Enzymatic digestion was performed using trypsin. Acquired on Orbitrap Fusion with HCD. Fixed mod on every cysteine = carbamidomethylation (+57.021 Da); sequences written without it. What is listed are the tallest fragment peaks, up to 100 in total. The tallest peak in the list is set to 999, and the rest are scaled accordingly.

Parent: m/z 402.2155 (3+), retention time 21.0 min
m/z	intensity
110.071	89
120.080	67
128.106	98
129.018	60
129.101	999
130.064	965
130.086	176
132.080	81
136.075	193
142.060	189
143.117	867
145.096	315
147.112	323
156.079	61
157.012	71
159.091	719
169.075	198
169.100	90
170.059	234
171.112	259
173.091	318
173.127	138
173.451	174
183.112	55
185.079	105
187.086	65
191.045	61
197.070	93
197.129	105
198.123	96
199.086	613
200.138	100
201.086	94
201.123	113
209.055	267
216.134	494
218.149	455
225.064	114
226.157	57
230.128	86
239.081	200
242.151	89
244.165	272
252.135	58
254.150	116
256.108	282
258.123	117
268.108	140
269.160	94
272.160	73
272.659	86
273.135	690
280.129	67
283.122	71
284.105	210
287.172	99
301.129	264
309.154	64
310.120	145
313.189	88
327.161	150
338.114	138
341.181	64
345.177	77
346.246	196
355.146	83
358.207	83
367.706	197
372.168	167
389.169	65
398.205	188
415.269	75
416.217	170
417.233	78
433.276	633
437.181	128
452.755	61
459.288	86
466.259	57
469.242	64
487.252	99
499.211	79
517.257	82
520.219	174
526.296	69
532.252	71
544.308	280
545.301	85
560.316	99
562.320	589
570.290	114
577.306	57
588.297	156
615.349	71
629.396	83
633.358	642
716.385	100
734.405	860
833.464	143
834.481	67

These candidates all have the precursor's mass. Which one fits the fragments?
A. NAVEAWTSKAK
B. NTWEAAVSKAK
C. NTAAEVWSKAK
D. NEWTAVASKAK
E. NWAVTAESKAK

Answer: E

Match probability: 99%
Peak annotations: 129.101 [y1-H2O], 130.086 [y1-NH3], 147.112 [y1], 159.091 [immonium W], 200.138 [y2-H2O], 201.123 [y2-NH3], 218.149 [y2], 254.150 [int AVT-H2O], 269.160 [int SKA-H2O], 272.160 [int AVT], 272.659 [y5-H2O++], 273.135 [a2], 283.122 [b2-H2O], 284.105 [b2-NH3], 287.172 [int SKA], 301.129 [b2], 345.177 [int ESK], 346.246 [y3], 355.146 [b3-NH3], 367.706 [y7++], 372.168 [b3], 389.169 [int TAES], 415.269 [y4-H2O], 416.217 [int AESK], 417.233 [y8++], 433.276 [y4], 452.755 [y9++], 544.308 [y5-H2O], 545.301 [y5-NH3], 562.320 [y5], 615.349 [y6-H2O], 633.358 [y6], 716.385 [y7-H2O], 734.405 [y7], 833.464 [y8]